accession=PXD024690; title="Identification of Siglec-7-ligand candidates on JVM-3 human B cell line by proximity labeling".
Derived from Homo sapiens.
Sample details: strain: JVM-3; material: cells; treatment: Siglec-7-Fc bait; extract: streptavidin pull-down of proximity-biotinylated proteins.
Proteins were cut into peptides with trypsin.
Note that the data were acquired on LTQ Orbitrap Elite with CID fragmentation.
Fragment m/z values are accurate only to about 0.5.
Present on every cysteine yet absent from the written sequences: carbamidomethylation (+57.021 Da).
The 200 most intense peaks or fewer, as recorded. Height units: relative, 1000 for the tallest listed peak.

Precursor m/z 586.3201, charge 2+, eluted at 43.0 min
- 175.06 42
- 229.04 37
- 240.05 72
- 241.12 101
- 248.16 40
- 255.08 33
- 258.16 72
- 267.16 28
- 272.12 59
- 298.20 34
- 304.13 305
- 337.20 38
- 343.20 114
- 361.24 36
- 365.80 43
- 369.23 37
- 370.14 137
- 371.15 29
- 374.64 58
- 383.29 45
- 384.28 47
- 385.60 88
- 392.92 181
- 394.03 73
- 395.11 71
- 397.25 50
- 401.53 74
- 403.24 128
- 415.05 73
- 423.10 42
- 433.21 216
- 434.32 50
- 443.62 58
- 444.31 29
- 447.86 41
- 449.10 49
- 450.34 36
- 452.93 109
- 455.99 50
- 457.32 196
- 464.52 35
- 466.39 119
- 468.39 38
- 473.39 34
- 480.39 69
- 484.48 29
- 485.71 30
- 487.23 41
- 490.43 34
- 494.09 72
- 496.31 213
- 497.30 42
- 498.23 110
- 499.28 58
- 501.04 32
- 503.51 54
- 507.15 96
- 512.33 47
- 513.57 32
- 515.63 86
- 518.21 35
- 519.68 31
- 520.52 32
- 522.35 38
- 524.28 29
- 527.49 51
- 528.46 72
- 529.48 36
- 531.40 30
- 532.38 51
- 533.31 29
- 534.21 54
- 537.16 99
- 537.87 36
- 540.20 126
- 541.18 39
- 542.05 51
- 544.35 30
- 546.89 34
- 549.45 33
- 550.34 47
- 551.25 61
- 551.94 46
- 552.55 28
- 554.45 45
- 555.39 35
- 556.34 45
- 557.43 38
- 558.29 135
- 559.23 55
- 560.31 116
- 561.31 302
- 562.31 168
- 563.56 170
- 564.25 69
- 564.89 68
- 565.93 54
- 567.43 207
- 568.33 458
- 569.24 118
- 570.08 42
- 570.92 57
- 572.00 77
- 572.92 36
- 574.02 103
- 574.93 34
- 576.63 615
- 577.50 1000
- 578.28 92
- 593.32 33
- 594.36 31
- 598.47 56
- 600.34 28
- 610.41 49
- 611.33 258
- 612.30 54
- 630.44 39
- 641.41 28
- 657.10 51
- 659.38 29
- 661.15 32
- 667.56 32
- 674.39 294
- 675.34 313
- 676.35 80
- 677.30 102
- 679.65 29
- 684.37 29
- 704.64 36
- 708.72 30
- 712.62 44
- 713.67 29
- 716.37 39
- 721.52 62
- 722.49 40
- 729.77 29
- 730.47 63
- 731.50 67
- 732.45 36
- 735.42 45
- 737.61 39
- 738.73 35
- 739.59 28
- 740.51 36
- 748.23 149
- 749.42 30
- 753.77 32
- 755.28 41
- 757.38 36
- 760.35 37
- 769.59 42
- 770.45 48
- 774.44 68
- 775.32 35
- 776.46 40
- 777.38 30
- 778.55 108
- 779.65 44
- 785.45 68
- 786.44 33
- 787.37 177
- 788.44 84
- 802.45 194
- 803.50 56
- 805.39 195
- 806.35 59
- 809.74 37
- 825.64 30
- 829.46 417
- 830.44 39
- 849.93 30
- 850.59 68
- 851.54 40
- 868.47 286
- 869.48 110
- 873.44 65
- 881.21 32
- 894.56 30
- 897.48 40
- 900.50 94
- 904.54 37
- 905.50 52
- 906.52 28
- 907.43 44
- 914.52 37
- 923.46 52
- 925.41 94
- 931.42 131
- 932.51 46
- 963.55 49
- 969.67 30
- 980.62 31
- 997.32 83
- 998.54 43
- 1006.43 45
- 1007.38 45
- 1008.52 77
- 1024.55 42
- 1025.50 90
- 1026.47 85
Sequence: [+27.9949]-LVEQLKEER (confidence 0.85)
Formula: C50H86N14O18 | Matched intensity: 24% | Bonds covered: 6 of 8 | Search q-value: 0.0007 | Source protein: Luc7-like protein 3 (LUC7L3, O95232) | Order not fixed by the main ion series: L1-V2, E8-R9
Matched peaks:
241.12 → b2
304.13 → y2
370.14 → b3
371.15 → b3+i
433.21 → y3
434.32 → y3+i
466.39 → y7²⁺
498.23 → b4
561.31 → y4
577.50 → precursor-H2O²⁺
593.32 → b5-H2O
611.33 → b5
612.30 → b5+i
674.39 → y5
802.45 → y6
803.50 → y6+i
868.47 → b7
869.48 → b7+i
931.42 → y7
932.51 → y7+i